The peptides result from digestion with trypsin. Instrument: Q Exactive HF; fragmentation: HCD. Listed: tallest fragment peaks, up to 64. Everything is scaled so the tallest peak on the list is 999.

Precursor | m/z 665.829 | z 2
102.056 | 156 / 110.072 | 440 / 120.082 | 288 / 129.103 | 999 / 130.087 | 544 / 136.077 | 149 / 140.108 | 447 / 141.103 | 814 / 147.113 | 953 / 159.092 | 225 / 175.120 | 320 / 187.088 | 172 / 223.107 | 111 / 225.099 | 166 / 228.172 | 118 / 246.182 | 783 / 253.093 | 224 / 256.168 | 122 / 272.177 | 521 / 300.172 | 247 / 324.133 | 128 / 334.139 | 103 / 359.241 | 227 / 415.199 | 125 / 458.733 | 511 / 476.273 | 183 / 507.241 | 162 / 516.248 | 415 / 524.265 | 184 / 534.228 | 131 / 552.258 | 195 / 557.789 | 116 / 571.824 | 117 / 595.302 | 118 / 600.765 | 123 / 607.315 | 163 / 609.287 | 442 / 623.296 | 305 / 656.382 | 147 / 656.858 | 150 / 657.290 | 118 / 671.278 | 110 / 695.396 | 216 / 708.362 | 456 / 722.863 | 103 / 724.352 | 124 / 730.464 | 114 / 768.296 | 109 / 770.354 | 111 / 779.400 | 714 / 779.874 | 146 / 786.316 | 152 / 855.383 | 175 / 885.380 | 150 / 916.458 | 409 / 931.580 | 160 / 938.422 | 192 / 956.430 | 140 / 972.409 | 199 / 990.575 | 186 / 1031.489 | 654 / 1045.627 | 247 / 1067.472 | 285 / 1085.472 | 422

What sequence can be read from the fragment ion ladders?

The precursor's neutral mass is 1329.643 Da, given m/z 665.829 and charge 2+.

The y series is read from the C-terminus and starts from water plus a proton (19.018):
y1 147.113: +128.095 = K
y2 246.182: +99.069 = V
y4 476.273: +230.091 = a gap that may be E + T, or M + V (this step gives no order)
y5 607.315: +131.042 = M
y6 708.362: +101.047 = T
y7 779.400: +71.038 = A
y8 916.458: +137.058 = H
y9 1031.489: +115.031 = D
Whole peptide (MH+) minus the last y ion: 299.16 = a gap that may be L/I + W (this step gives no order)

The b series goes from the N-terminus, and its starting value is a proton (1.007):
b2 300.172: +299.165 = a gap that may be L/I + W (this step gives no order)
b3 415.199: +115.027 = D
b4 552.258: +137.059 = H
b5 623.296: +71.038 = A
b7 855.383: +232.087 = a gap that may be M + T (this step gives no order)
b8 956.430: +101.047 = T
b9 1085.472: +129.042 = E
What is left from the last b ion to MH+ less water: 227.17 = a gap that may be K + V (this step gives no order)

So far the sequence reads [299.165]DHATMTEVK, with masses in place of the unread parts.

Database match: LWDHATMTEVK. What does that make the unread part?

The gap of 299.165 is LW, calculated 299.163.
Peptide mass: 1329.639 Da (calculated).

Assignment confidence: 0.99
Annotated peaks: {"102.056": "immonium E", "110.072": "immonium H", "129.103": "y1-H2O", "130.087": "y1-NH3", "147.113": "y1", "159.092": "immonium W", "225.099": "int(DH-CO)", "228.172": "y2-H2O", "246.182": "y2", "253.093": "int(DH)", "272.177": "a2", "300.172": "b2", "324.133": "int(DHA)", "415.199": "b3", "458.733": "y8++", "476.273": "y4", "507.241": "y9-H2O++", "516.248": "y9++", "524.265": "a4", "552.258": "b4", "595.302": "a5", "607.315": "y5", "609.287": "y10++", "623.296": "b5", "708.362": "y6", "779.400": "y7", "855.383": "b7", "916.458": "y8", "938.422": "b8-H2O", "956.430": "b8", "1031.489": "y9", "1067.472": "b9-H2O", "1085.472": "b9"}